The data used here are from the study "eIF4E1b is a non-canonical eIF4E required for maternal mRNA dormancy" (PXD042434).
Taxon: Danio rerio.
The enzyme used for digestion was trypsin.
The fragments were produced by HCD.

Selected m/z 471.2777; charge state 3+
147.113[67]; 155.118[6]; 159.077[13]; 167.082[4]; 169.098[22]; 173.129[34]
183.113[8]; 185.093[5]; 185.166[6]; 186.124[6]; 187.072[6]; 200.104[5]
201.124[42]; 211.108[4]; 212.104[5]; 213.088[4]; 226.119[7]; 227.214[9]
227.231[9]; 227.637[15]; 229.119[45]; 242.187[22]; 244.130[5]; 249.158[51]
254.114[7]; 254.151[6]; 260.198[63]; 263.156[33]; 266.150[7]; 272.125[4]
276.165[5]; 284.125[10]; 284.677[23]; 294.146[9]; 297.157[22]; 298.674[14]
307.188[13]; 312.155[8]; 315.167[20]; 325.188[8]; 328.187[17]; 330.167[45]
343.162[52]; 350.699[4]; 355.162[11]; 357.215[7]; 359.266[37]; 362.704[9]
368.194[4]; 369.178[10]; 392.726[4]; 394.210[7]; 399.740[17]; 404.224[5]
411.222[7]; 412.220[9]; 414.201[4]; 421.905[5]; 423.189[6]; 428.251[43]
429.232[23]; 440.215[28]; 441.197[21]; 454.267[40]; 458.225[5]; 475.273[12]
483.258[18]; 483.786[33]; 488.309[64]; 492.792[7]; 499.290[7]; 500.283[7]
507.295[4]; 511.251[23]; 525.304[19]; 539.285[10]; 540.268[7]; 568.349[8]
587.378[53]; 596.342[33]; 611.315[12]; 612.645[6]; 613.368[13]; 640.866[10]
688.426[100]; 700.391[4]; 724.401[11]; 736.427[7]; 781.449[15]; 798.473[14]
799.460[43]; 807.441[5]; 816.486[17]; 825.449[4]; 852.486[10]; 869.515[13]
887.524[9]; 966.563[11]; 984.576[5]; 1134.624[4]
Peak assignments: 147.113 [y(1)], 260.198 [y(2)], 359.266 [y(3)], 488.309 [y(4)], 587.378 [y(5)], 688.426 [y(6)], 816.486 [y(7)], 887.524 [y(8)], 984.576 [y(9)], 492.792 [y(9)^2], 242.187 [b(2)], 357.215 [b(3)], 428.251 [b(4)], 525.304 [b(5)], 263.156 [b(5)^2], 596.342 [b(6)], 298.674 [b(6)^2], 724.401 [b(7)], 362.704 [b(7)^2], 825.449 [b(8)], 798.473 [y(7)-H2O], 799.460 [y(7)-NH3], 399.740 [y(7)-H2O^2], 869.515 [y(8)-H2O], 966.563 [y(9)-H2O], 483.786 [y(9)-H2O^2], 640.866 [y(12)-H2O^2], 411.222 [b(4)-NH3], 507.295 [b(5)-H2O], 254.151 [b(5)-H2O^2], 807.441 [b(8)-H2O], 404.224 [b(8)-H2O^2], 1134.624 [b(11)-H2O], 568.349 [a(6)], 159.077 [int. DA-CO], 169.098 [int. AP], 173.129 [int. TV-CO], 183.113 [int. TV-H2O], 187.072 [int. DA], 200.104 [int. AQ], 201.124 [int. TV], 211.108 [int. VE-H2O], 229.119 [int. VE], 244.130 [int. KD], 284.125 [int. DAP], 297.157 [int. PAQ], 312.155 [int. TVE-H2O], 315.167 [int. KDA], 328.187 [int. VEV], 330.167 [int. TVE], 355.162 [int. DAPA], 368.194 [int. APAQ], 412.220 [int. KDAP], 458.225 [int. QTVE]
Match: IKDAPAQTVEVLK
Match confidence: confident, 99%
Modified residues: none
Chemical formula: C63H110N16O20
Monoisotopic mass: 1410.8082 Da
Share of listed intensity explained: 67%
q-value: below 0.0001
From protein: Vitellogenin 5 precursor (vtg5, A0A8M1N6R0)
Neutral mass: 1410.811 Da
Residues whose order the peaks leave open: I1-K2